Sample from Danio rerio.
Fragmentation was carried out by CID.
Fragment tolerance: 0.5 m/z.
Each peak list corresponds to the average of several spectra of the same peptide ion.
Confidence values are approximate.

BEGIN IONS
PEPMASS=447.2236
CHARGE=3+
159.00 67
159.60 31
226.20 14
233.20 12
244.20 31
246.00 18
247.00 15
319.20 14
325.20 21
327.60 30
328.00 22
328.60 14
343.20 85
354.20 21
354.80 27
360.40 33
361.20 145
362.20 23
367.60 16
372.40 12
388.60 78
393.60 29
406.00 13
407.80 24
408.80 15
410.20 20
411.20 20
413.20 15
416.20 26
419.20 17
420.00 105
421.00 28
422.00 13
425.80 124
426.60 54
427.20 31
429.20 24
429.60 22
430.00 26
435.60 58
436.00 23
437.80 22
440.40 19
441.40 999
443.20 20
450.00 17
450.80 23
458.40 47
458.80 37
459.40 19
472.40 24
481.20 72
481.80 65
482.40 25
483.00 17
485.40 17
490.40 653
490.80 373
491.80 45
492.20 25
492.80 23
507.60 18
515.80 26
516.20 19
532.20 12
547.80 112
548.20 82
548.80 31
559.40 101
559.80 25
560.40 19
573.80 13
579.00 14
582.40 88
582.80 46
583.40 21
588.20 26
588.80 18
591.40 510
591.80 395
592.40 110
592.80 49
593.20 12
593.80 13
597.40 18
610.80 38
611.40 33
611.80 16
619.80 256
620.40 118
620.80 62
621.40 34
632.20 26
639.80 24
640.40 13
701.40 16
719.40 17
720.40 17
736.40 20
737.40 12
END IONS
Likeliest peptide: TGSDPYSM(ox)LKPK (prob. 0.99)
Modifications: oxidation on M8
Theoretical neutral mass: 1338.6490 Da
Intensity explained: 46%
Backbone bonds with an ion: 5 of 11
Identified fragments:
- 441.40: prec-H2O+++
- 490.40: y8++
- 591.40: y10++
- 619.80: y11++
- 361.20: b4
- 547.80: y9++
- 582.40: y10-H2O++
- 343.20: b4-H2O
- 159.00: b2
- 244.20: y2
- 362.20: b4 iso1